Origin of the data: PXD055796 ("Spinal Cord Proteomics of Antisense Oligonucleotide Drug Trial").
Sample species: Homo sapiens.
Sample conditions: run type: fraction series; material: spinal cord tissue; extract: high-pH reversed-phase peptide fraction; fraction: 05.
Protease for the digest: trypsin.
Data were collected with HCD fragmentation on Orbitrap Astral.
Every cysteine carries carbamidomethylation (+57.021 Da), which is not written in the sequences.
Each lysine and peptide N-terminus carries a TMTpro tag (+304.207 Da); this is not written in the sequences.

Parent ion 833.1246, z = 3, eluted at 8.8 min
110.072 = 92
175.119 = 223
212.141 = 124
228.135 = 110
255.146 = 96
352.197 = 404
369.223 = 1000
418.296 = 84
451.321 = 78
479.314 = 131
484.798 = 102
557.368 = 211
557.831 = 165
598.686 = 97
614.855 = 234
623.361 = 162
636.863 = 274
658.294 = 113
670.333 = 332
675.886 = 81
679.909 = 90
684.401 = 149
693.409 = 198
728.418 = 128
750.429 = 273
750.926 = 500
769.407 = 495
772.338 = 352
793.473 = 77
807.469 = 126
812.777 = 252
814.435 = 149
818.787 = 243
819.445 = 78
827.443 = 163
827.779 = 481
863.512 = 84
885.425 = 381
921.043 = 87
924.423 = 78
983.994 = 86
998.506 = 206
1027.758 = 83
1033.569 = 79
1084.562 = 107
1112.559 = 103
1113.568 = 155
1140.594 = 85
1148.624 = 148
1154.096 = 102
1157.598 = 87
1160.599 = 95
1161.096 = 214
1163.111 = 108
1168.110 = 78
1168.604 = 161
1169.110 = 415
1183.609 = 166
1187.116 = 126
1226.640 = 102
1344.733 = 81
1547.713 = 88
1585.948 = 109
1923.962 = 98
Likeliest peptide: IRPLNSEGTLNLLNCEPPR (0.99)
Precursor mass error: +3.1 ppm | Bond coverage: 11 of 18 | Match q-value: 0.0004
Annotation:
y1	175.119
int(LN)	228.135
y2-NH3	255.146
y3-NH3	352.197
y3	369.223
b1	418.296
b6-NH3(2+)	484.798
b2-NH3	557.368
b7(2+)	557.831
b9(2+)	636.863
y5	658.294
b10-H2O(2+)	684.401
b10(2+)	693.409
b11(2+)	750.429
y6	772.338
p-NH3(3+)	827.443
b13(2+)	863.512
y7	885.425
y8	998.506
y9	1112.559
y17	1923.962